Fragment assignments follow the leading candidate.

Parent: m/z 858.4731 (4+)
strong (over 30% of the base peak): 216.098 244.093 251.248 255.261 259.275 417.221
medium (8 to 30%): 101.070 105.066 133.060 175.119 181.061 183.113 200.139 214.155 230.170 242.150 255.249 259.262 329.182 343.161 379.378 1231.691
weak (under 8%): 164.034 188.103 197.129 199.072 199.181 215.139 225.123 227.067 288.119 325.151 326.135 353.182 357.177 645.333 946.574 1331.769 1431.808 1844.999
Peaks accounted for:
mz,ion
101.07,imm. Q
175.12,y1
188.10,a2
199.07,b2-NH3
216.10,b2
230.17,intact tag
288.12,internal TAD
329.18,b3
343.16,internal QVD
357.18,internal DQL
417.22,y3
645.33,y5
1231.69,y8
1431.81,y10
Proposed peptide: SQLQVDQLTADLNSEK(tmt)TVTQK(tmt)LDNQR [0.90]
Chemical formula: C139[13C]8H250N40[15N]2O51
Mass error: +4.8 ppm
Intensity explained: 36%
From protein: Myosin heavy chain (MGAL_10B062845, A0A8B6EPW8)
Organism: Mytilus galloprovincialis
Precursor neutral mass: 3429.863 Da

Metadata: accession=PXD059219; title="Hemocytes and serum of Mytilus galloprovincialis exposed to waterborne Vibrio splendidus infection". Sample: Mytilus galloprovincialis. Mediterranean mussels were challenged with waterborne Vibrio splendidus for 24 hours and hemolymph proteomes were compared with unchallenged controls. Hemocytes and serum were analysed separately, each as a TMT 10-plex of 5 control and 5 infected pools, fractionated into 8 high-pH fractions. Conditions of this sample: run type: fraction series; material: hemocytes; tmt mix: 5 control and 5 Vibrio splendidus infected pools; fraction: high pH fraction 4. Protein cleavage by trypsin. Acquisition instrument: LTQ Orbitrap Elite.